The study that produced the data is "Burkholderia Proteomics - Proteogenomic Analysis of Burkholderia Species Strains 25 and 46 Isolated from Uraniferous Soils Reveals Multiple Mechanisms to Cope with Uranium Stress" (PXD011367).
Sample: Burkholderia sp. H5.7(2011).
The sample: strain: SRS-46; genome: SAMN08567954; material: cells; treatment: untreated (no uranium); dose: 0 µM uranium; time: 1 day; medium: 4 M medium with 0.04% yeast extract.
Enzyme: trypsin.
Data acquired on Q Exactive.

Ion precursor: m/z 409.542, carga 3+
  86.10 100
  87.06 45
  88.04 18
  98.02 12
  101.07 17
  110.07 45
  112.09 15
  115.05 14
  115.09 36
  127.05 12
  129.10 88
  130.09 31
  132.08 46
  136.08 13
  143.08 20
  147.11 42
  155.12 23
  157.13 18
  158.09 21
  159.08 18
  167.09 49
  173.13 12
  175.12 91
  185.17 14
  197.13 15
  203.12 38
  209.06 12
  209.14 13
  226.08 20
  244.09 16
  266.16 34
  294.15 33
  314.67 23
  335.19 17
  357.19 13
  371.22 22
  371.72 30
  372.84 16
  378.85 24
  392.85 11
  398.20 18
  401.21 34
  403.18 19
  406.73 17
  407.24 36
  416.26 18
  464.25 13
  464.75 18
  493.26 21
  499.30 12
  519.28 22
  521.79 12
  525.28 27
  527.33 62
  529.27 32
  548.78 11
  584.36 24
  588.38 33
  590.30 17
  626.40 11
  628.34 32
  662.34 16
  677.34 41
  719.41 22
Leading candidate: NQGDALVH(cam)STK 0.90
Modifications: carbamidomethylation on H8
Bond coverage: 7 of 10
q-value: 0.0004
Precursor neutral mass: 1225.604 Da
Order not fixed by the main ion series: N1-G3, S9-T10
Identified fragments: 86.10 [immonium L/I], 87.06 [a1], 88.04 [immonium D], 101.07 [immonium Q], 110.07 [immonium H], 129.10 [y1-18], 130.09 [y1-17], 147.11 [y1], 226.08 [b2-17], 244.09 [int GDA], 314.67 [y5^2], 335.19 [y3], 371.22 [y6^2], 406.73 [y7^2], 464.25 [y8^2], 529.27 [y4], 628.34 [y5]